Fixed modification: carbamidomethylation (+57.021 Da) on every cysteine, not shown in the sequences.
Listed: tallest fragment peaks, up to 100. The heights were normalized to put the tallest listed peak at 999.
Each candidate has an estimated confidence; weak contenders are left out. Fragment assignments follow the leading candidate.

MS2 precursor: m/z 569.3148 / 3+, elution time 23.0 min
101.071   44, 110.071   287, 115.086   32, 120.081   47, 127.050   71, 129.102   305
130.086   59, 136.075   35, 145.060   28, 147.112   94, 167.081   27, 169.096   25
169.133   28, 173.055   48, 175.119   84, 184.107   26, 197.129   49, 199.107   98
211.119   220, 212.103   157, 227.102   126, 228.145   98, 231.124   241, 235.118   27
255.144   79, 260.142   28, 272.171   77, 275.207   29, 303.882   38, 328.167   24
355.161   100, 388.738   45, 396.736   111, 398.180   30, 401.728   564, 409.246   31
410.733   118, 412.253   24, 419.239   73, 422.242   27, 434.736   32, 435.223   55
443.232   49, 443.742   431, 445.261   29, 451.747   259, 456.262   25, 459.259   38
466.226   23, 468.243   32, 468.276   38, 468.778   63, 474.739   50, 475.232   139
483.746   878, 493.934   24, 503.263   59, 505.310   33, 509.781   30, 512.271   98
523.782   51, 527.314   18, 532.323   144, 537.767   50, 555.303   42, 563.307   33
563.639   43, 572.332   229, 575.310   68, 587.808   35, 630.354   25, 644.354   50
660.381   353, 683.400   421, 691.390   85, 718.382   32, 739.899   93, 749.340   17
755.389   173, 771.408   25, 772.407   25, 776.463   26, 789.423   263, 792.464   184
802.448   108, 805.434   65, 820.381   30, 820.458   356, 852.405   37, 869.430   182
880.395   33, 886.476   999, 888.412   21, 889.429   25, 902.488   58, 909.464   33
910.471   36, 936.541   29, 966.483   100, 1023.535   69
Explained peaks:
* 175.119 = y1
* 272.171 = y2
* 419.239 = y3
* 532.323 = y4
* 660.381 = y5
* 789.423 = y6
* 886.476 = y7
* 443.742 = y7++
* 1023.535 = y8
* 512.271 = y8++
* 739.899 = y12++
* 228.145 = b2
* 555.303 = b5
* 683.400 = b6
* 820.458 = b7
* 410.733 = b7++
* 459.259 = b8++
* 523.782 = b9++
* 587.808 = b10++
* 644.354 = b11++
* 255.144 = y2-NH3
* 771.408 = y6-H2O
* 434.736 = y7-H2O++
* 503.263 = y8-H2O++
* 211.119 = b2-NH3
* 802.448 = b7-H2O
* 401.728 = b7-H2O++
* 527.314 = a5
* 792.464 = a7
* 563.307 = precursor-H2O+++
* 563.639 = precursor-NH3+++
* 169.133 = internal PV-CO
* 197.129 = internal PV
* 199.107 = internal PE-CO
* 227.102 = internal PE
* 235.118 = internal HP
* 260.142 = internal MK
* 328.167 = internal PVM
* 355.161 = internal PEQ
* 456.262 = internal PVMK
* 468.243 = internal PEQI
* 101.071 = imm. Q
* 110.071 = imm. H
* 120.081 = imm. F
Best match: ARPVMKHPEQIFPR
Conf.: 99%
Also possible: n/a
PTMs: none
Mass error: -1.2 ppm
Bonds covered: 10 of 13
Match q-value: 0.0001
Source protein: Small ribosomal subunit protein uS9m (MRPS9, P82933)
Residues: 121-134
Taxon: Homo sapiens
Measured neutral mass: 1704.923 Da
Probably mixed in: GDPNWFM[+15.9949]KK/2 at m/z 569.77, with y1 147.112, b2 173.055, y2 275.207, y3 422.242, y5 755.389, y6 869.430, y7 966.483

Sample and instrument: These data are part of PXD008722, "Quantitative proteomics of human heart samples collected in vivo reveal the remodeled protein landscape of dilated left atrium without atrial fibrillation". The sample analysed here came from Homo sapiens. Conditions of this sample: material: right atrium biopsy; clinical group: mitral valve regurgitation; fraction: 2. For digestion, trypsin was used. Mass spectrometer: Q Exactive. Fragmentation method: HCD.